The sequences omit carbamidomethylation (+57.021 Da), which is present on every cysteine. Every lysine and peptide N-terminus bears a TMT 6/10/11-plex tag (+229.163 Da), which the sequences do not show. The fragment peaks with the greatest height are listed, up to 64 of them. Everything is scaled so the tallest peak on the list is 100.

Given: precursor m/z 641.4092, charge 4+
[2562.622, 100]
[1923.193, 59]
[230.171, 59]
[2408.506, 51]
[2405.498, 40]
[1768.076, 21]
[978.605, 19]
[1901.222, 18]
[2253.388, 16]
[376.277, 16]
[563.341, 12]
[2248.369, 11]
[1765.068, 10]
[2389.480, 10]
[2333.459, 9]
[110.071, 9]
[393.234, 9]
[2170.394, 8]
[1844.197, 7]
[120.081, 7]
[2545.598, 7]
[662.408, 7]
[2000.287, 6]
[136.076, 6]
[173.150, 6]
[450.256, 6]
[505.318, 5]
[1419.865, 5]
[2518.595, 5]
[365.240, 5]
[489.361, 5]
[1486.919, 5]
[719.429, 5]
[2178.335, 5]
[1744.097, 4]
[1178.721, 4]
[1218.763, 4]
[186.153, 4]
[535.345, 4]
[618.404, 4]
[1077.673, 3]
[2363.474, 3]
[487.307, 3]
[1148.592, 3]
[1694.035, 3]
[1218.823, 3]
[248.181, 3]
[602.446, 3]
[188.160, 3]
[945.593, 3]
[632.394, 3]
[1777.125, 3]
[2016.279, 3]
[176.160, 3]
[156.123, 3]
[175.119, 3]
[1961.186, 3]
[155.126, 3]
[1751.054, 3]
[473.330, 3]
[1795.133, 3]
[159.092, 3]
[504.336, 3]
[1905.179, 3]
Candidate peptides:
1. YGLVGPNGKGKTTLLK: almost certain
Modifications: only the fixed ones; Formula: C107[13C]16H208N24[15N]4O29; Calculated mass: 2561.6080 Da; Precursor mass error: -0.1 ppm; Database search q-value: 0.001; Protein match: ATP-binding cassette sub-family F member 1 (ABCF1, Q8NE71); Measured neutral mass: 2561.608 Da
Identified fragments:
[2562.622, 100] parent
[1923.193, 59] none
[230.171, 59] whole tag
[2408.506, 51] none
[2405.498, 40] none
[1768.076, 21] none
[978.605, 19] none
[1901.222, 18] y12
[2253.388, 16] none
[376.277, 16] y1
[563.341, 12] b3
[2248.369, 11] none
[1765.068, 10] none
[2389.480, 10] none
[2333.459, 9] none
[110.071, 9] none
[393.234, 9] b1
[2170.394, 8] y15
[1844.197, 7] y11
[120.081, 7] none
[2545.598, 7] none
[662.408, 7] b4
[2000.287, 6] y13
[136.076, 6] imm(Y)
[173.150, 6] none
[450.256, 6] b2
[505.318, 5] none
[1419.865, 5] none
[2518.595, 5] none
[365.240, 5] a1
[489.361, 5] y2
[1486.919, 5] none
[719.429, 5] b5
[2178.335, 5] none
[1744.097, 4] none
[1178.721, 4] none
[1218.763, 4] none
[186.153, 4] none
[535.345, 4] a3
[618.404, 4] none
[1077.673, 3] none
[2363.474, 3] none
[487.307, 3] none
[1148.592, 3] none
[1694.035, 3] none
[1218.823, 3] y7
[248.181, 3] none
[602.446, 3] y3
[188.160, 3] none
[945.593, 3] none
[632.394, 3] none
[1777.125, 3] none
[2016.279, 3] none
[176.160, 3] none
[156.123, 3] none
[175.119, 3] none
[1961.186, 3] b13
[155.126, 3] none
[1751.054, 3] none
[473.330, 3] none
[1795.133, 3] none
[159.092, 3] none
[504.336, 3] none
[1905.179, 3] none

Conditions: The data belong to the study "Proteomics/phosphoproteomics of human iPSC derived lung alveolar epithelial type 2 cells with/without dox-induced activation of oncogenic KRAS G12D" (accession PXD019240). Sample: Homo sapiens. Sample conditions: strain: iPSC line with NKX2-1 GFP and SFTPC tdTomato reporters; material: iPSC-derived alveolar epithelial type 2 cells; genotype: doxycycline-inducible KRAS G12D in AAVS1; extract: whole proteome; tmt mix: doxycycline vs vehicle. The proteins underwent trypsin digestion. Instrument | Q Exactive HF-X. Note that fragments of known charge are reported as if singly charged.